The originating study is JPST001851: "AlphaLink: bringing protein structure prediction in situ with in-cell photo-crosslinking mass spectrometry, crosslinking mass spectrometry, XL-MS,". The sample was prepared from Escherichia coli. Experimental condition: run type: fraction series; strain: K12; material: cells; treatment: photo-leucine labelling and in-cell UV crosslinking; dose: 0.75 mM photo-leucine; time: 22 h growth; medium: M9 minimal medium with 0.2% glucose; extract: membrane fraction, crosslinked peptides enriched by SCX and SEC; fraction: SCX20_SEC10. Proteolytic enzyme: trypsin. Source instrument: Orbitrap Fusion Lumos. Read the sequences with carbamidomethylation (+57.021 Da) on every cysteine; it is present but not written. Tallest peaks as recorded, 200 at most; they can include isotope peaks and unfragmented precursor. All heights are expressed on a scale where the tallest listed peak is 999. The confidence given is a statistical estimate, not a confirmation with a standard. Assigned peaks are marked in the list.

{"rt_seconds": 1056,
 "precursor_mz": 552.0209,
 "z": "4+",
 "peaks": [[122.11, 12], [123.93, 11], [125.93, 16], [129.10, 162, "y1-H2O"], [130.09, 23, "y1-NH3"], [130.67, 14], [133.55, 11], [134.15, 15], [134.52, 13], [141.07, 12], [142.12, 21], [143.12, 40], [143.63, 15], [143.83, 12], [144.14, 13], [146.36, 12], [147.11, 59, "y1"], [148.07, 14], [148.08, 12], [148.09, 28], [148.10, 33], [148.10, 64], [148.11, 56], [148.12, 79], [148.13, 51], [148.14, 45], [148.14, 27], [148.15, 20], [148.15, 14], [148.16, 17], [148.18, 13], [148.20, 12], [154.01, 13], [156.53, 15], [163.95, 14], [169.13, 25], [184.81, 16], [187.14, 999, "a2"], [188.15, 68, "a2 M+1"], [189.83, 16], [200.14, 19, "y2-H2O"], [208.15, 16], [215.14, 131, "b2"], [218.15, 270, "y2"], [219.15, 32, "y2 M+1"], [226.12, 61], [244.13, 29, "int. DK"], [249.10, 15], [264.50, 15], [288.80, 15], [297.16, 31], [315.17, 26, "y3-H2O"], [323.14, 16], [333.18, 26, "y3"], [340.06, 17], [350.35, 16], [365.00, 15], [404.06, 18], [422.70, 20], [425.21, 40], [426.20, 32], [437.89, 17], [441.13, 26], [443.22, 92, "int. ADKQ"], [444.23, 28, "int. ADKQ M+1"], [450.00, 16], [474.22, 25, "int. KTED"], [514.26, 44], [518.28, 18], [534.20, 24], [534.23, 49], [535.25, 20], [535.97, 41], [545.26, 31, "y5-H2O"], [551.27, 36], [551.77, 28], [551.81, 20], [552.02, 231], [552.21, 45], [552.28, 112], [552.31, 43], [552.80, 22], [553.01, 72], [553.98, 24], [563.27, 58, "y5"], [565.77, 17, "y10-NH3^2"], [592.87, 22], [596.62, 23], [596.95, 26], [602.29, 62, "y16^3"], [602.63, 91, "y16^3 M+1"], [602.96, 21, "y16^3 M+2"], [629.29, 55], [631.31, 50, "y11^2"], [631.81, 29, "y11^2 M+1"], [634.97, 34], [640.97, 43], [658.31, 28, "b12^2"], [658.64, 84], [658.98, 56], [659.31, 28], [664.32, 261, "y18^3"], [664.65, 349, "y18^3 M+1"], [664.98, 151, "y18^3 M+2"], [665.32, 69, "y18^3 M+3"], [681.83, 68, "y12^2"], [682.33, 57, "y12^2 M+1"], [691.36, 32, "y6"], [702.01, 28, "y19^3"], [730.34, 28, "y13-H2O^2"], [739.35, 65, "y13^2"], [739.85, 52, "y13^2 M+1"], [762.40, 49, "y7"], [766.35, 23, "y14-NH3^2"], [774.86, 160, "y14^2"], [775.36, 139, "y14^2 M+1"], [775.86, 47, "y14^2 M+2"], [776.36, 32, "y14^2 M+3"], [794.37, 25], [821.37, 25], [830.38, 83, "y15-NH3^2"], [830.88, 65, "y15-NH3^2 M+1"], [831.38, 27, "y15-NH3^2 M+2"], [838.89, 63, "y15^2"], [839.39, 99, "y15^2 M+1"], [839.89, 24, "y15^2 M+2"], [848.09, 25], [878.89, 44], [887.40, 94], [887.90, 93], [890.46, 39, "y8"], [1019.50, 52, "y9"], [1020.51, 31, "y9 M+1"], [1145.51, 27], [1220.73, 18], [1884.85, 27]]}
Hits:
* TIADKQADTNQEQAKTEDAK (0.99)
Mods: none; Formula: C89H149N27O38; Backbone bonds with an ion: 16 of 19; Observed mass: 2204.054 Da